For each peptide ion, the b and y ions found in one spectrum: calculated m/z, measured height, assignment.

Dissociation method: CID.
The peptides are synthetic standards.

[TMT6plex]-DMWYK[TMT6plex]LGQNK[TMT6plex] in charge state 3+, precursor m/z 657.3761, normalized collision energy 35
345.197 = 370 "b1"; 376.276 = 190 "y1"
394.745 = 20 "y5^2"; 476.238 = 200 "b2"
490.319 = 210 "y2"; 573.374 = 320 "y6^2"
591.823 = 1000 "b5^2"; 618.377 = 250 "y3"
662.317 = 110 "b3"; 675.399 = 510 "y4"
676.875 = 390 "b7^2"; 740.905 = 340 "b8^2"
747.945 = 410 "y8^2"; 788.483 = 320 "y5"
797.926 = 170 "b9^2"; 813.466 = 730 "y9^2"
825.380 = 120 "b4"; 1182.638 = 20 "b5"
1295.722 = 20 "b6"

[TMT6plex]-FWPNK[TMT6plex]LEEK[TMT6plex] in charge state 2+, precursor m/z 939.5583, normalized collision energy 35
376.276 = 190 "y1"; 377.239 = 360 "b1"
505.318 = 200 "y2"; 552.855 = 40 "y5^2"
563.318 = 440 "b2"; 566.339 = 10 "b5^2"
609.877 = 30 "y6^2"; 622.881 = 20 "b6^2"
634.361 = 120 "y3"; 658.403 = 380 "y7^2"
660.371 = 10 "b3"; 687.403 = 100 "b7^2"
747.445 = 120 "y4"; 751.443 = 980 "y8^2"
774.414 = 50 "b4"; 1104.703 = 80 "y5"
1131.672 = 100 "b5"; 1218.746 = 70 "y6"
1244.756 = 100 "b6"; 1315.799 = 1000 "y7"
1373.798 = 260 "b7"; 1501.878 = 360 "y8"
1502.841 = 380 "b8"

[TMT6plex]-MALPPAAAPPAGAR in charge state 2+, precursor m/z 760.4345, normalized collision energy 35
361.211 = 120 "b1"; 432.248 = 370 "b2"
488.272 = 50 "y11^2"; 544.814 = 30 "y12^2"
545.332 = 610 "b3"; 568.320 = 60 "y6"
639.357 = 30 "y7"; 642.385 = 20 "b4"
710.394 = 20 "y8"; 739.437 = 10 "b5"
781.432 = 20 "y9"; 810.474 = 10 "b6"
878.484 = 90 "y10"; 881.512 = 30 "b7"
952.549 = 70 "b8"; 975.537 = 1000 "y11"
1088.621 = 80 "y12"; 1159.658 = 70 "y13"

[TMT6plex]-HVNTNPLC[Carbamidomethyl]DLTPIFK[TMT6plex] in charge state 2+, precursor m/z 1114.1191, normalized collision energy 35
367.229 = 140 "b1"; 376.276 = 130 "y1"
466.298 = 130 "b2"; 523.344 = 260 "y2"
580.340 = 110 "b3"; 636.428 = 30 "y3"
640.816 = 40 "b9^2"; 681.388 = 70 "b4"
733.481 = 1000 "y4"; 747.882 = 10 "b11^2"
795.431 = 570 "b5"; 796.409 = 210 "b12^2"
834.529 = 240 "y5"; 852.951 = 10 "b13^2"
892.484 = 30 "b6"; 926.485 = 10 "b14^2"
931.008 = 30 "y14^2"; 947.613 = 540 "y6"
1005.568 = 110 "b7"; 1062.640 = 110 "y7"
1165.599 = 40 "b8"; 1222.670 = 130 "y8"
1280.625 = 530 "b9"; 1335.754 = 30 "y9"
1393.710 = 150 "b10"; 1432.807 = 440 "y10"
1494.757 = 250 "b11"; 1546.850 = 90 "y11"
1647.898 = 60 "y12"; 1704.894 = 90 "b13"
1761.941 = 130 "y13"; 1851.963 = 80 "b14"
1861.009 = 70 "y14"

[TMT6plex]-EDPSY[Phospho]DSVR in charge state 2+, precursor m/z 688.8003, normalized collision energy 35
274.187 = 10 "y2"; 359.213 = 90 "b1"
360.142 = 10 "y5^2"; 361.219 = 190 "y3"
474.240 = 1000 "b2"; 476.246 = 20 "y4"
658.325 = 20 "b4"; 806.308 = 20 "y6"
901.354 = 10 "b5"; 903.361 = 930 "y7"
1016.381 = 220 "b6"; 1018.388 = 50 "y8"
1103.413 = 20 "b7"; 1202.482 = 20 "b8"

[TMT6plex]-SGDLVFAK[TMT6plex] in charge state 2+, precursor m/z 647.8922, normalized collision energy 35
317.202 = 50 "b1"; 374.224 = 30 "b2"
376.276 = 160 "y1"; 447.313 = 170 "y2"
489.251 = 1000 "b3"; 594.381 = 440 "y3"
602.335 = 200 "b4"; 693.450 = 180 "y4"
701.403 = 300 "b5"; 806.534 = 850 "y5"
848.472 = 150 "b6"; 919.509 = 120 "b7"
921.561 = 30 "y6"; 978.582 = 90 "y7"

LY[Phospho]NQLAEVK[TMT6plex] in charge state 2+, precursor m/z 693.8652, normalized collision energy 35
357.121 = 100 "b2"; 376.276 = 830 "y1"
458.787 = 10 "y6^2"; 471.164 = 90 "b3"
475.344 = 570 "y2"; 515.808 = 20 "y7^2"
599.223 = 260 "b4"; 604.387 = 590 "y3"
637.323 = 40 "y8^2"; 675.424 = 1000 "y4"
712.307 = 380 "b5"; 783.344 = 260 "b6"
788.508 = 270 "y5"; 912.386 = 280 "b7"
916.567 = 90 "y6"; 1011.455 = 450 "b8"
1030.609 = 130 "y7"

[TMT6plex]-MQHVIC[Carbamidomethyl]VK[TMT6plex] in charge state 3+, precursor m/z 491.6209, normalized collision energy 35
313.668 = 780 "b3^2"; 318.191 = 110 "y3^2"
361.211 = 90 "b1"; 363.202 = 1000 "b4^2"
374.733 = 200 "y4^2"; 376.276 = 420 "y1"
419.744 = 410 "b5^2"; 424.267 = 40 "y5^2"
475.344 = 480 "y2"; 499.759 = 190 "b6^2"
549.294 = 90 "b7^2"; 626.328 = 640 "b3"
635.375 = 950 "y3"; 725.397 = 250 "b4"
748.459 = 640 "y4"; 838.481 = 40 "b5"
847.527 = 30 "y5"

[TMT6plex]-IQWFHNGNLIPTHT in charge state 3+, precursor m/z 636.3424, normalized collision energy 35
257.124 = 90 "y2"; 343.254 = 100 "b1"
358.172 = 30 "y3"; 455.225 = 460 "y4"
471.313 = 200 "b2"; 483.754 = 10 "y9^2"
528.285 = 230 "b6^2"; 552.283 = 90 "y10^2"
556.796 = 110 "b7^2"; 568.309 = 90 "y5"
613.817 = 430 "b8^2"; 657.392 = 190 "b3"
670.359 = 820 "b9^2"; 681.393 = 40 "y6"
718.857 = 360 "y12^2"; 726.901 = 1000 "b10^2"
775.427 = 50 "b11^2"; 795.436 = 80 "y7"
804.461 = 380 "b4"; 825.951 = 130 "b12^2"
852.457 = 110 "y8"; 894.481 = 20 "b13^2"
941.519 = 70 "b5"; 966.500 = 130 "y9"
1103.559 = 20 "y10"; 1112.584 = 10 "b7"

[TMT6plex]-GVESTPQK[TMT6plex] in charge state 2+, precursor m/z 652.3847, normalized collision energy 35
287.192 = 121 "b1"; 376.276 = 363 "y1"
386.260 = 187 "b2"; 459.758 = 22 "y6^2"
504.334 = 44 "y2"; 515.303 = 539 "b3"
601.387 = 1000 "y3"; 602.335 = 461 "b4"
702.435 = 209 "y4"; 703.382 = 604 "b5"
789.467 = 417 "y5"; 918.509 = 220 "y6"
928.494 = 143 "b7"; 1017.578 = 77 "y7"

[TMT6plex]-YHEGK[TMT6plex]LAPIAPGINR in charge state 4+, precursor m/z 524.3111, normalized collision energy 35
278.664 = 180 "y5^2"; 314.182 = 40 "y6^2"
358.682 = 20 "b4^2"; 396.238 = 120 "b6^3"
402.246 = 10 "y3"; 419.251 = 140 "y8^2"
419.917 = 1000 "b7^3"; 452.268 = 60 "b8^3"
459.267 = 60 "y4"; 460.296 = 10 "y11^3"
489.962 = 250 "b9^3"; 513.641 = 790 "b10^3"
530.292 = 10 "b2"; 545.992 = 10 "b11^3"
556.320 = 280 "y5"; 564.999 = 20 "b12^3"
593.853 = 30 "b6^2"; 627.357 = 60 "y6"
629.371 = 220 "b7^2"; 734.440 = 70 "b9^2"
740.441 = 10 "y7"; 769.958 = 180 "b10^2"
837.494 = 160 "y8"

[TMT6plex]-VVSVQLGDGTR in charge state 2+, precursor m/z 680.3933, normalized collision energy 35
329.239 = 260 "b1"; 333.188 = 770 "y3"
428.307 = 170 "b2"; 448.215 = 10 "y4"
505.237 = 60 "y5"; 515.339 = 100 "b3"
516.278 = 20 "y10^2"; 614.407 = 130 "b4"
618.321 = 60 "y6"; 742.466 = 190 "b5"
746.379 = 80 "y7"; 845.448 = 70 "y8"
855.550 = 170 "b6"; 912.572 = 60 "b7"
932.480 = 250 "y9"; 1027.599 = 1000 "b8"
1031.548 = 420 "y10"; 1084.620 = 20 "b9"
1185.668 = 50 "b10"

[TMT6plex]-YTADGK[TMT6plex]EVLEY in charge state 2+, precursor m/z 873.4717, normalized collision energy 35
393.234 = 90 "b1"; 494.281 = 60 "b2"
533.803 = 10 "y7^2"; 547.816 = 70 "b6^2"
565.318 = 50 "b3"; 612.337 = 400 "b7^2"
661.871 = 590 "b8^2"; 680.345 = 940 "b4"
718.414 = 630 "b9^2"; 737.367 = 20 "b5"
782.935 = 1000 "b10^2"; 1009.577 = 20 "y6"
1066.598 = 880 "y7"; 1094.625 = 20 "b6"
1181.625 = 70 "y8"; 1223.667 = 10 "b7"
1252.662 = 60 "y9"; 1322.736 = 20 "b8"
1353.710 = 120 "y10"